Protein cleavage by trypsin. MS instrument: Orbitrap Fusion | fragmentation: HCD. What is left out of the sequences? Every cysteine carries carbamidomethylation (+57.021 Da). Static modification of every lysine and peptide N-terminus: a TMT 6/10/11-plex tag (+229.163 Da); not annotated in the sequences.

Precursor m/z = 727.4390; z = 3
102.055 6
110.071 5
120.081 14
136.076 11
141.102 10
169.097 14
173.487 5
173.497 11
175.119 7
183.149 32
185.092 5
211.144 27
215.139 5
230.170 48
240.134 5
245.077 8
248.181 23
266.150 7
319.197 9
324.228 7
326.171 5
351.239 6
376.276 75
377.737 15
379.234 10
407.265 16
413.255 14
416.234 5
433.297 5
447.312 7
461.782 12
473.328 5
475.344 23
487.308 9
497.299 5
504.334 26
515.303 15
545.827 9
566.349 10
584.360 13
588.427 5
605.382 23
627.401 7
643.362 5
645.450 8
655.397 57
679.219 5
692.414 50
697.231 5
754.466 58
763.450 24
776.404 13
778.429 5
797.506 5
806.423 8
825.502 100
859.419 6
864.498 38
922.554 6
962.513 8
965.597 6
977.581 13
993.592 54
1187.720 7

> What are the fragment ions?
y1+ at 376.276 | y2+ at 504.334 | y3+ at 605.382 | y4+ at 692.414 | y5+ at 763.450 | y6+ at 864.498 | y7+ at 977.581 | y9+ at 1187.720 | b4+ at 584.360 | b5+ at 655.397 | b6+ at 754.466 | b7+ at 825.502 | b8+ at 922.554 | b9+ at 993.592 | y2-NH3+ at 487.308 | b4-H2O+ at 566.349 | a5+ at 627.401 | a7+ at 797.506 | a9+ at 965.597 | int(AP-CO) at 141.102 | int(AP) at 169.097 | int(PL-CO) at 183.149 | int(PL) at 211.144 | int(LT) at 215.139 | int(APA) at 240.134 | int(PAP) at 266.150 | int(PLL) at 324.228 | int(PAPL) at 379.234 | whole tag at 230.170

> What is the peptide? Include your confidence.
GPLSAVAPAPLLTASTQK (confidence 0.99)
Probably mixed in: NLEGYVGFANLPNQVYR (3+, m/z 728.38): y1+ at 175.119 | b4+ at 643.362 | y6+ at 776.404 | b5+ at 806.423 | b7+ at 962.513